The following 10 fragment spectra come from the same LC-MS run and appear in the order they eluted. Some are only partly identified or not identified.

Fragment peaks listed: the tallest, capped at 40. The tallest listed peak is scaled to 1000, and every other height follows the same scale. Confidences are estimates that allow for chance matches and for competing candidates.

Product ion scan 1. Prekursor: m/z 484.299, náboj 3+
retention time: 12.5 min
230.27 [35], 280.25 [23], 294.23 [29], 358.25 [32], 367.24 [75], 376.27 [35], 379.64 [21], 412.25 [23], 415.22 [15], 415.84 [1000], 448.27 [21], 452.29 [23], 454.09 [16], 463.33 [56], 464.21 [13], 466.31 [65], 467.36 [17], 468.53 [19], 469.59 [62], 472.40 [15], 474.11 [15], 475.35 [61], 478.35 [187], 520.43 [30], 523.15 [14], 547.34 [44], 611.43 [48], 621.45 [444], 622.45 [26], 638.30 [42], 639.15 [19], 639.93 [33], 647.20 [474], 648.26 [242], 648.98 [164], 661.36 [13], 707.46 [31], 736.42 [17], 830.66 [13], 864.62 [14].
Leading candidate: (+229.16)-K(+229.16)QN(+0.98)TGSK(+229.16) (95%)
Modifications: a TMT 6/10/11-plex tag on the N-terminus, a TMT 6/10/11-plex tag on K1, deamidation on N3 and a TMT 6/10/11-plex tag on K7
Protein match: Heterogeneous nuclear ribonucleoprotein U (HNRNPU, Q00839)
Observed mass: 1449.875 Da
Ion assignments: 376.27 (y1), 463.33 (y2), 520.43 (y3), 621.45 (y4), 736.42 (y5), 294.23 (b1 2+), 415.84 (b3 2+), 466.31 (b4 2+), 478.35 (p-H2O 3+), 464.21 (y2 isotope), 622.45 (y4 isotope)

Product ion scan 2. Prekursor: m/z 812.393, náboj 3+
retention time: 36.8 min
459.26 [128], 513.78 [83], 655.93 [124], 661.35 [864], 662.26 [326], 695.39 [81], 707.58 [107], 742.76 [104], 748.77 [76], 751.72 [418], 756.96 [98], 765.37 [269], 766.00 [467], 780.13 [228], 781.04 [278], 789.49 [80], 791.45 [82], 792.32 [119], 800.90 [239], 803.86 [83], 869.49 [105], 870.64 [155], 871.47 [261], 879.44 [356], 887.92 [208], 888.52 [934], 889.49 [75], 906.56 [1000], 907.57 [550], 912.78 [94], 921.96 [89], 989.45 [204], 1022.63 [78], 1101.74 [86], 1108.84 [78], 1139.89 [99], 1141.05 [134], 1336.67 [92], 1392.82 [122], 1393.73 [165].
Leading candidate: (+229.16)-NDSDPTYGQQGHPNTW(+31.99)K(+229.16) (40%)
Observed mass: 2434.157 Da
Ion assignments: 695.39 (y3), 906.56 (y5), 707.58 (y10 2+), 887.92 (y13 2+), 989.45 (y15 2+), 459.26 (b2), 661.35 (b4), 1022.63 (b7), 1392.82 (b11), 765.37 (b12 2+), 791.45 (y4-H2O), 780.13 (y11-H2O 2+), 662.26 (b4 isotope), 907.57 (y5 isotope)

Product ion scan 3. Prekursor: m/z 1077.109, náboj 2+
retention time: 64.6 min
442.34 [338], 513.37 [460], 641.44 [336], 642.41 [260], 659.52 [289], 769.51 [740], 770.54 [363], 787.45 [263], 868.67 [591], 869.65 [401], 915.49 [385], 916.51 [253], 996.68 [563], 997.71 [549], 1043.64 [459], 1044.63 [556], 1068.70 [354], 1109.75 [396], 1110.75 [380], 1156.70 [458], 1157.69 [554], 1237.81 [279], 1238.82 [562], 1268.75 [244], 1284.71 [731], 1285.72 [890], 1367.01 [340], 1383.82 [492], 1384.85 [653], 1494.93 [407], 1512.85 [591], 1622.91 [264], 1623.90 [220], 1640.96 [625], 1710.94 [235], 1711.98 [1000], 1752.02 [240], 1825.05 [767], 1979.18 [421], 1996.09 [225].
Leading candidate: (+229.16)-VIAQQVQLQQ(+0.98)QQEQVR (35%) / (+229.16)-VIAQQVQLQ(+0.98)QQQEQVR (30%) / (+229.16)-VIAQQVQ(+0.98)LQQQQEQVR (15%)
Protein match: Transcription factor AP-4 (TFAP4, Q01664)
Observed mass: 2152.203 Da
Ion assignments, taking the likeliest candidate: 659.52 (y5), 787.45 (y6), 916.51 (y7), 1044.63 (y8), 1157.69 (y9), 1285.72 (y10), 1384.85 (y11), 1512.85 (y12), 1640.96 (y13), 1711.98 (y14), 1825.05 (y15), 442.34 (b2), 513.37 (b3), 641.44 (b4), 769.51 (b5), 868.67 (b6), 996.68 (b7), 1109.75 (b8), 1237.81 (b9), 1367.01 (b10), 1494.93 (b11), 1752.02 (b13), 1979.18 (b15), 1268.75 (y10-NH3), 1622.91 (b12 or y13-H2O), 770.54 (b5 isotope), 869.65 (b6 isotope)

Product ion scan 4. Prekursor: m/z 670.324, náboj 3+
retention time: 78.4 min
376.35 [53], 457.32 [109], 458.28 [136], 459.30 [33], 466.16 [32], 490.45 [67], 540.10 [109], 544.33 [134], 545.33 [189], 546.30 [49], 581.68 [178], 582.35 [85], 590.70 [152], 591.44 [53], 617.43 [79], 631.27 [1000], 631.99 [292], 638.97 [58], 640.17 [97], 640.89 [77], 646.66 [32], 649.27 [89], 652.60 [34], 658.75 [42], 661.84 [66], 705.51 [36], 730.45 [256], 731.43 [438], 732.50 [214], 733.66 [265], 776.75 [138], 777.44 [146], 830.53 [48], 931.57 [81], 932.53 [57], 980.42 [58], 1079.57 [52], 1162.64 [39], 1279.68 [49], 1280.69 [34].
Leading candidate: (+229.16)-N(+0.98)QYDNDVTVWSPQGR (45%) / (+229.16)-NQ(+0.98)YDNDVTVWSPQGR (20%) / (+229.16)-NQYDN(+0.98)DVTVWSPQGR (20%)
Protein match: Proteasome subunit alpha type-1 (PSMA1, P25786)
Observed mass: 2007.950 Da
Ion assignments, taking the likeliest candidate: 457.32 (y4), 544.33 (y5), 730.45 (y6), 466.16 (y8 2+), 980.42 (b6), 1079.57 (b7), 540.10 (b7 2+), 590.70 (b8 2+), 1279.68 (b9), 640.17 (b9 2+), 733.66 (b10 2+), 776.75 (b11 2+), 1162.64 (b8-H2O), 581.68 (b8-H2O 2+), 631.27 (b9-H2O 2+), 1280.69 (b9 isotope)

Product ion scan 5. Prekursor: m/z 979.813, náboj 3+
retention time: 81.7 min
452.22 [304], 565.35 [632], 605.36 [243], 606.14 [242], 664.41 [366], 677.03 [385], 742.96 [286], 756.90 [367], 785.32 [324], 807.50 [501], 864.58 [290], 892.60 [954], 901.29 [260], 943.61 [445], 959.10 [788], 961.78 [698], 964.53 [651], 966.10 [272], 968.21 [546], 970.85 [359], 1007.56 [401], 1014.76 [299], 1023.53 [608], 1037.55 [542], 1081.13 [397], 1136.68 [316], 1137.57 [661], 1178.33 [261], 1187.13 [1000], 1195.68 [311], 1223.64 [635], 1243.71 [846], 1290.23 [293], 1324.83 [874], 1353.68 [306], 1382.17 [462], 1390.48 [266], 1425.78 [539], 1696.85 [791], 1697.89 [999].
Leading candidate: (+229.16)-ERPTPSLNNNC(+57.02)TTSEDS(+27.99)LVLYNR (85%)
Modifications: a TMT 6/10/11-plex tag on the N-terminus, carbamidomethylation on C11 and formylation on S17
Protein match: Bifunctional glutamate/proline--tRNA ligase (EPRS1, P07814)
Observed mass: 2936.417 Da
Ion assignments: 452.22 (y3), 565.35 (y4), 664.41 (y5), 892.60 (y7), 1007.56 (y8), 1136.68 (y9), 1223.64 (y10), 1425.78 (y12), 964.53 (y16 2+), 1290.23 (y22 2+), 677.03 (b10 2+), 756.90 (b11 2+), 807.50 (b12 2+), 901.29 (b14 2+), 966.10 (b15 2+), 1023.53 (b16 2+), 1081.13 (b17 2+), 1137.57 (b18 2+), 1187.13 (b19 2+), 1243.71 (b20 2+), 1382.17 (b22 2+), 1014.76 (b16-H2O 2+), 1178.33 (b19-H2O 2+)

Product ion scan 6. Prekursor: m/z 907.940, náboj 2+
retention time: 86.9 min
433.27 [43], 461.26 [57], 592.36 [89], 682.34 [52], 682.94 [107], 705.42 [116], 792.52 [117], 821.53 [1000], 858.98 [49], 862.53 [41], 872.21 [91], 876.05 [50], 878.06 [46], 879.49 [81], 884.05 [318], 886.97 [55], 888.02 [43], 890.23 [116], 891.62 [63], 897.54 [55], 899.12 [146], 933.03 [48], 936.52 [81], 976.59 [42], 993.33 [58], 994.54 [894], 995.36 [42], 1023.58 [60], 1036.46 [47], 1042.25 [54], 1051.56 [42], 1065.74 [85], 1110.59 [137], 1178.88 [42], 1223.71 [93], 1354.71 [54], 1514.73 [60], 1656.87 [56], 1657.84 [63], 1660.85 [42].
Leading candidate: (+229.16)-AC(+57.02)MLSSN(+0.98)GFQNISR (99%)
Modifications: a TMT 6/10/11-plex tag on the N-terminus, carbamidomethylation on C2 and deamidation on N7
Protein match: Histone-lysine N-methyltransferase SETD2 (SETD2, Q9BYW2)
Observed mass: 1813.865 Da
Ion assignments: 821.53 (y7), 936.52 (y8), 1110.59 (y10), 1223.71 (y11), 1354.71 (y12), 1514.73 (y13), 461.26 (b2), 592.36 (b3), 705.42 (b4), 792.52 (b5), 879.49 (b6), 994.54 (b7), 1051.56 (b8), 862.53 (b6-NH3), 976.59 (b7-H2O), 433.27 (a2), 899.12 (p-H2O 2+), 995.36 (b7 isotope)

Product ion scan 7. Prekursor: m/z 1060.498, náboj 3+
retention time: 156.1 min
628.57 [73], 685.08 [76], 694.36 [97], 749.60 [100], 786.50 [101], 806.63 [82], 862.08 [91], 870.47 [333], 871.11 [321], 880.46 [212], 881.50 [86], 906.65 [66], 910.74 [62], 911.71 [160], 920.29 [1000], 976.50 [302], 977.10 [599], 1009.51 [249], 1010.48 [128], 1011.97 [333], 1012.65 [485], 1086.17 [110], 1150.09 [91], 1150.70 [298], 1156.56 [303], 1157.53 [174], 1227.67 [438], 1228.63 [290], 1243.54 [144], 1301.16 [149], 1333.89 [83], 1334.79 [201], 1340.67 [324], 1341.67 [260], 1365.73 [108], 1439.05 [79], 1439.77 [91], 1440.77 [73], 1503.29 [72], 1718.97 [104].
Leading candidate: (+229.16)-LHAC(+57.02)TEEGQLENQVIAFEWDEM(+15.99)QR isolated at M+1 (40%) / (+229.16)-LHAC(+57.02)TEEGQLEN(+0.98)QVIAFEWDEM(+15.99)QR (35%) / (+229.16)-LHAC(+57.02)TEEGQLENQ(+0.98)VIAFEWDEM(+15.99)QR (10%) / (+229.16)-LHAC(+57.02)TEEGQ(+0.98)LENQVIAFEWDEM(+15.99)QR (10%)
Protein match: Sorting nexin-27 (SNX27, Q96L92)
Observed mass: 3178.472 Da (M+1 peak)
Ion assignments, taking the likeliest candidate: 694.36 (y5), 880.46 (y6), 1009.51 (y7), 1156.56 (y8), 1227.67 (y9), 1340.67 (y10), 1439.77 (y11), 628.57 (b9 2+), 685.08 (b10 2+), 749.60 (b11 2+), 806.63 (b12 2+), 870.47 (b13 2+), 920.29 (b14 2+), 976.50 (b15 2+), 1011.97 (b16 2+), 1150.09 (b18 2+), 1243.54 (b19 2+), 1439.05 (b22 2+), 881.50 (y6 isotope), 1010.48 (y7 isotope), 1157.53 (y8 isotope), 1228.63 (y9 isotope), 1341.67 (y10 isotope), 1440.77 (y11 isotope)

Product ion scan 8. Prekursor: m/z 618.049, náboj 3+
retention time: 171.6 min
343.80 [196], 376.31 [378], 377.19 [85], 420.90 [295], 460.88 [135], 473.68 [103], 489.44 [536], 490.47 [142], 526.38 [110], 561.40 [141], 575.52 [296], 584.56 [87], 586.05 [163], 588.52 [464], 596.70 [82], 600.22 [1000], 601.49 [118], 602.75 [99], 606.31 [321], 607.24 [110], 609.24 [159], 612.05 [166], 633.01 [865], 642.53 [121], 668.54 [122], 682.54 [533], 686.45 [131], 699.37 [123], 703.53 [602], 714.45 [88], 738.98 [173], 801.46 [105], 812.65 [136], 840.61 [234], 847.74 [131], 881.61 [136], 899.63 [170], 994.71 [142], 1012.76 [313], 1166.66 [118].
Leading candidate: (+229.16)-LGIEGLSLHN(+0.98)VLK(+229.16) (99%)
Modifications: a TMT 6/10/11-plex tag on the N-terminus, deamidation on N10 and a TMT 6/10/11-plex tag on K13
Protein match: UDP-glucose:glycoprotein glucosyltransferase 1 (UGGT1, Q9NYU2)
Observed mass: 1851.125 Da
Ion assignments: 376.31 (y1), 489.44 (y2), 588.52 (y3), 703.53 (y4), 840.61 (y5), 420.90 (y5 2+), 606.31 (y9 2+), 642.53 (b4), 699.37 (b5), 812.65 (b6), 899.63 (b7), 1012.76 (b8), 575.52 (b9 2+), 633.01 (b10 2+), 682.54 (b11 2+), 738.98 (b12 2+), 881.61 (b7-H2O), 994.71 (b8-H2O), 377.19 (y1 isotope), 490.47 (y2 isotope)

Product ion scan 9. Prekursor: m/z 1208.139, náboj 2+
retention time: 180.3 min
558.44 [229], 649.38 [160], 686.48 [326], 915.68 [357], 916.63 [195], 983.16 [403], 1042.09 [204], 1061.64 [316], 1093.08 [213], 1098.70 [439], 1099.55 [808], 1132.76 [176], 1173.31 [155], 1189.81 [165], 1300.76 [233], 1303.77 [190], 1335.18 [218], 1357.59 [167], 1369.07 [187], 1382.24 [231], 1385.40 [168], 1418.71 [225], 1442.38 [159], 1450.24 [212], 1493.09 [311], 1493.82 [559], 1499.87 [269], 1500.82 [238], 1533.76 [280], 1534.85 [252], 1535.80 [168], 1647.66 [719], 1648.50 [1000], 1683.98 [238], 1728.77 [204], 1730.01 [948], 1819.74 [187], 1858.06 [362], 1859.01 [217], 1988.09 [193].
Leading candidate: (+229.16)-VVEEPNAFGVNN(+0.98)PFLPQASR (50%) / (+229.16)-VVEEPNAFGVN(+0.98)NPFLPQASR (5%)
Observed mass: 2414.263 Da
Ion assignments, taking the likeliest candidate: 558.44 (y5), 915.68 (y8), 1300.76 (y12), 1730.01 (y16), 1859.01 (y17), 1988.09 (y18), 686.48 (b4), 1858.06 (b15), 1098.70 (b8-NH3), 916.63 (y8 isotope)

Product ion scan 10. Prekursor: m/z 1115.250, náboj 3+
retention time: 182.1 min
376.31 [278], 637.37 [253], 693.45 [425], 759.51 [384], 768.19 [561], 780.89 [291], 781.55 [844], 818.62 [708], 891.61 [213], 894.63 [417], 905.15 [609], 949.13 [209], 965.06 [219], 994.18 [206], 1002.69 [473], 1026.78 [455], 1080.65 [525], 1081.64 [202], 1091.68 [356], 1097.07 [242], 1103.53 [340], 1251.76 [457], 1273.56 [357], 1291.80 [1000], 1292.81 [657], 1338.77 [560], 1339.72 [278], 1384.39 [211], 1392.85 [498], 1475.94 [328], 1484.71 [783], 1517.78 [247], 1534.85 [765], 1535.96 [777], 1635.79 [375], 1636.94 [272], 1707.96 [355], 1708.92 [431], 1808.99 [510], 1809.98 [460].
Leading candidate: (+229.16)-AYAASPTSITVTWETPVSGNGEIQNYK(+229.16) isolated at M+1 (98%)
Modifications: a TMT 6/10/11-plex tag on the N-terminus and a TMT 6/10/11-plex tag on K27
Protein match: Neogenin (NEO1, Q92859)
Observed mass: 3342.728 Da (M+1 peak)
Ion assignments: 376.31 (y1), 781.55 (y4), 894.63 (y5), 1080.65 (y7), 1251.76 (y9), 1338.77 (y10), 1534.85 (y12), 768.19 (y12 2+), 1635.79 (y13), 818.62 (y13 2+), 1026.78 (y16 2+), 693.45 (b5), 891.61 (b7), 1091.68 (b9), 1291.80 (b11), 1392.85 (b12), 1707.96 (b14), 1808.99 (b15), 905.15 (b15 2+), 1484.71 (b26 2+), 1517.78 (y12-NH3), 780.89 (b13-H2O 2+), 994.18 (b17-H2O 2+), 1081.64 (y7 isotope), 1292.81 (b11 isotope), 1339.72 (y10 isotope), 1535.96 (y12 isotope), 1636.94 (y13 isotope), 1708.92 (b14 isotope), 1809.98 (b15 isotope)

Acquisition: In terms of species, the sample is from Homo sapiens. Sample details: run type: fraction series; strain: Jurkat; material: cells; health: T-cell acute lymphoblastic leukemia cell line; time: 4 hours; tmt channels: vehicle (DMSO) x3, ALV1 1 µM, ALV2 1 µM; fraction: 17. Digest: trypsin. The instrument was Orbitrap Fusion Lumos, and the fragmentation method was CID. Fragment m/z values are accurate only to about 0.5.